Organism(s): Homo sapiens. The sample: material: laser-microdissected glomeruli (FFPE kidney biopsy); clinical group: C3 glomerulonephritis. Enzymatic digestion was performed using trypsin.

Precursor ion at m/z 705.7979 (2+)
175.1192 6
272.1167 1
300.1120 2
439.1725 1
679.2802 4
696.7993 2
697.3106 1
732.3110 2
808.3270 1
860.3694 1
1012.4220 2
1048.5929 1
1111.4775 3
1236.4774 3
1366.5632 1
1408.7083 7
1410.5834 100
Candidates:
  C[Pyro-carbamidomethyl]RVGFEGATC[Carbamidomethyl]DR [favoured]
Peak annotations: y1 = 175.1192, y6 = 679.2802, y7 = 808.3270, y9 = 1012.4220, y10 = 1111.4775, b2 = 300.1120, b6 = 732.3110, b8 = 860.3694, b11 = 1236.4774, b4-NH3 = 439.1725, a2 = 272.1167, precursor-H2O 2+ = 696.7993, precursor = 1410.5834